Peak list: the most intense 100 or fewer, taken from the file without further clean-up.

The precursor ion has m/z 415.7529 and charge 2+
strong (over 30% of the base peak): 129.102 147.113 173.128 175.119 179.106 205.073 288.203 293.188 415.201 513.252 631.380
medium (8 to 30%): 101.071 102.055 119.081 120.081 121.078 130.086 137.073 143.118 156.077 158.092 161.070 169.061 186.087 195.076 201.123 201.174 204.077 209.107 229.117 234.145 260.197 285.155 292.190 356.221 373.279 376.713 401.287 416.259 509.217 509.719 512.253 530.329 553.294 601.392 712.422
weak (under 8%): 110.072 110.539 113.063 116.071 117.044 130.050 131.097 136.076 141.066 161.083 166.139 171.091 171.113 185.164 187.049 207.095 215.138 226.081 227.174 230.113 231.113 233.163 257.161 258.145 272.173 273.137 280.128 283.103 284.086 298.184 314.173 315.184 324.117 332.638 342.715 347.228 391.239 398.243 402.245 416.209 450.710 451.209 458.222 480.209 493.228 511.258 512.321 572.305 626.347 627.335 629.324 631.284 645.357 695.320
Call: TQEVIIK (75%)
Observed mass: 829.491 Da
Fragment ions: {"101.071": "Q immonium", "102.055": "E immonium", "129.102": "y1-H2O", "130.086": "y1-NH3", "147.113": "y1", "230.113": "b2", "260.197": "y2", "292.190": "y5-H2O^2", "356.221": "y6-H2O^2", "373.279": "y3", "458.222": "b4", "553.294": "b5-H2O", "601.392": "y5", "712.422": "y6-NH3"}

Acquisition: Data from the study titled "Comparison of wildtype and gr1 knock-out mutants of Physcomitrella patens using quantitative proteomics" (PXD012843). organism=Physcomitrium patens. Conditions of this sample: material: protonema; treatment: high light; time: 1 h; mixed genotypes: wild type background (plastid roGFP2 sensor line) and gr1 knockout. Peptides were produced with trypsin as the protease. Precursors were fragmented using HCD; instrument: Q Exactive.